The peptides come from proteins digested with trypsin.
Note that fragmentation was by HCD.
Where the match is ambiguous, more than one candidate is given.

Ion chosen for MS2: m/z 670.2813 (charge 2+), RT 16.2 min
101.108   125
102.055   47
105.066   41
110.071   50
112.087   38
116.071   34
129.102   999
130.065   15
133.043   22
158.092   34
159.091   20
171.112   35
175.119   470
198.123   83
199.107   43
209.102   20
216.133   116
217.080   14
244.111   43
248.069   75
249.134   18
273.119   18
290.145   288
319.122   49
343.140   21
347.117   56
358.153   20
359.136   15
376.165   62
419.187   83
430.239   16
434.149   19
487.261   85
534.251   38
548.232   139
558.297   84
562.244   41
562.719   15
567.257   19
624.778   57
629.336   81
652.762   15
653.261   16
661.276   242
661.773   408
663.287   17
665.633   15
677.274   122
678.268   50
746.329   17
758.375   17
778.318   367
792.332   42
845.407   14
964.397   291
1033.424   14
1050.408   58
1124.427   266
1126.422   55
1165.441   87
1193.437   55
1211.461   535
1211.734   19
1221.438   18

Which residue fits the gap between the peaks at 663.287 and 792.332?
The distance between the peaks is 129.045, which fits the residue mass of glutamate (E), 129.043.

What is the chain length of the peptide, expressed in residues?
A total of 10 residues.

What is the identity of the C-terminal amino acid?
R = arginine.

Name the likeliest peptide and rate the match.
#1 KSC(cam)WTEEEDR (very high)

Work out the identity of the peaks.
y1 175.119 | y2 290.145 | y3 419.187 | y4 548.232 | y5 677.274 | y6 778.318 | y7 964.397 | y8 1124.427 | y8++ 562.719 | y9 1211.461 | b2 216.133 | b3 376.165 | b4 562.244 | b5 663.287 | b6 792.332 | b8 1050.408 | b9 1165.441 | y1-NH3 158.092 | y2-NH3 273.119 | b2-H2O 198.123 | b2-NH3 199.107 | b3-H2O 358.153 | b3-NH3 359.136 | a1 101.108 | a4 534.251 | p-H2O++ 661.276 | p-NH3++ 661.773 | SC(cam) internal 248.069 | C(cam)W-CO internal 319.122 | C(cam)W internal 347.117 | SC(cam)W internal 434.149 | imm. E 102.055 | imm. R-NH3 112.087 | imm. C(cam) 133.043 | imm. W 159.091

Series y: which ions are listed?
y1, y2, y3, y4, y5, y6, y7, y8 and y9.